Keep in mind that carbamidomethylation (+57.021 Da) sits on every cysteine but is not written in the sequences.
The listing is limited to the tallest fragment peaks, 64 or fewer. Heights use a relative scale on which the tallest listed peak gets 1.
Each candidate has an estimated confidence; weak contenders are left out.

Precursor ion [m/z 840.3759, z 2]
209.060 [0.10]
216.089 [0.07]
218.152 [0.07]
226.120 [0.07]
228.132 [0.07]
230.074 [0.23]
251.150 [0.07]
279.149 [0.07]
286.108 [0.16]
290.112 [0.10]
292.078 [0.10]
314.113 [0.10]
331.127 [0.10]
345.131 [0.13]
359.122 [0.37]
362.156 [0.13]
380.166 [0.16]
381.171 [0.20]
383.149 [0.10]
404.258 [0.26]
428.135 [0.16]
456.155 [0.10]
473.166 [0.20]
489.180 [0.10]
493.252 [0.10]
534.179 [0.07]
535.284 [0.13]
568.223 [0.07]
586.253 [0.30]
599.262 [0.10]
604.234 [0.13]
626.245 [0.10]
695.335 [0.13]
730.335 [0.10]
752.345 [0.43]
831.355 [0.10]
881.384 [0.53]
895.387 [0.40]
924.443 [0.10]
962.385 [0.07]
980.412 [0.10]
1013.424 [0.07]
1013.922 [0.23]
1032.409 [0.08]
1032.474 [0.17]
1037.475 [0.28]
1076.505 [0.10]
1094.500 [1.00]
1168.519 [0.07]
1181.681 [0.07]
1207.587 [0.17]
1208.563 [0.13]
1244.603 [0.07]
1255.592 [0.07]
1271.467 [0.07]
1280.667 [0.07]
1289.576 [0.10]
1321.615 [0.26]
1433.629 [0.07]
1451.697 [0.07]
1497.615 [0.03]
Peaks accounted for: 404.258 -> y4 | 535.284 -> y5 +M | 695.335 -> y6 +C | 752.345 -> y7 +G | 881.384 -> y8 +E | 1037.475 -> y10 +GV | 1094.500 -> y11 +G | 1207.587 -> y12 +L | 1321.615 -> y13 +N | 230.074 -> b2 +ND | 359.122 -> b3 +E | 473.166 -> b4 +N | 586.253 -> b5 +L | 1076.505 -> y11-H2O | 1433.629 -> y14-NH3 | 626.245 -> b6-NH3 | 331.127 -> a3 | 831.355 -> precursor-H2O++ | 292.078 -> internal-CM
Putative IDs:
* NDENLGGVEGCMSAVK (very strong)
Elemental formula: C66H110N20O27S2 | Theoretical neutral mass: 1678.7291 Da | Explained intensity: 52% | Backbone bonds with an ion: 10 of 15 | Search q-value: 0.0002 | Precursor neutral mass: 1678.737 Da

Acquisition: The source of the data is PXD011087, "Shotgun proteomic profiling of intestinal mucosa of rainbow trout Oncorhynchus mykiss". Source species: Oncorhynchus mykiss. Recorded for this sample: material: posterior intestinal mucosa; treatment: Yersinia ruckeri biotype 2 (A7959-11) bath exposure; time: 3 days post exposure; extract: FASP tryptic digest. Digestion of the proteins employed trypsin. Analysis was carried out on TripleTOF 5600.